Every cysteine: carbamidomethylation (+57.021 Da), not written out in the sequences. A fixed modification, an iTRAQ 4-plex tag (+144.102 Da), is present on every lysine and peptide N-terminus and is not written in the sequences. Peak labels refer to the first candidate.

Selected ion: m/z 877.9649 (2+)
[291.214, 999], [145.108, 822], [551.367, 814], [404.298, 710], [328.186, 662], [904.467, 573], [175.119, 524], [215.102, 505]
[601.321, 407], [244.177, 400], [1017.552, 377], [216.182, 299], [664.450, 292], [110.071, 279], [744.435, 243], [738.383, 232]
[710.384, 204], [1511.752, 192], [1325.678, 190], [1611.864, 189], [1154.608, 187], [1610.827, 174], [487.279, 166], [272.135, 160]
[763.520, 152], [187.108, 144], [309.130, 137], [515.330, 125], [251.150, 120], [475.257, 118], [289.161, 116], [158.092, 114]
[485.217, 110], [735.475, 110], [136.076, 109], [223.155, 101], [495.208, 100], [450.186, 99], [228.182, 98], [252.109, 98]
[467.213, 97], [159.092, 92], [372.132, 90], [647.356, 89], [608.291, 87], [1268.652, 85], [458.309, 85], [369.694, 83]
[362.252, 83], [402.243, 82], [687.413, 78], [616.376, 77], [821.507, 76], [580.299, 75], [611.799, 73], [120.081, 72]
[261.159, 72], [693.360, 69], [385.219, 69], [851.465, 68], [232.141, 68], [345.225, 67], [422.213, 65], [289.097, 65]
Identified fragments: 145.11 intact tag | 904.47 y8 | 175.12 y1 | 601.32 b4 | 244.18 b1 | 1017.55 y9 | 216.18 a1 | 110.07 imm H | 744.44 y7 | 738.38 b5 | 710.38 a5 | 1511.75 y13 | 1325.68 y12 | 1154.61 y10 | 487.28 b3 | 272.14 y2-NH3 | 309.13 internal GNH | 515.33 y4 | 289.16 y2 | 158.09 y1-NH3 | 495.21 internal WGNH | 159.09 imm W | 1268.65 y11 | 402.24 y3 | 687.41 y6 | 616.38 y5 | 611.80 b10-H2O(2+) | 385.22 y3-NH3 | 851.47 b6 | 422.21 internal GNHL | 289.10 internal CGA
Potential peptides: {"VWGNHLCGATLLNR": 0.99}
Chemical formula: C74[13C]3H123N24[15N]O20S
Monoisotopic mass: 1753.9168 Da
Intensity explained: 50%
Bonds covered: 13 of 13
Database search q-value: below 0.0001
Protein: Testisin (Prss21, Q9JHJ7)
Species: Mus musculus
Order not shown by the fragments: none

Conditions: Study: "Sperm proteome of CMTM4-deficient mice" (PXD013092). The sample was sourced from Mus musculus. The sample: material: sperm; itraq mix: Cmtm4 knockout and wild type. Protein cleavage by trypsin. For these measurements the instrument was Q Exactive.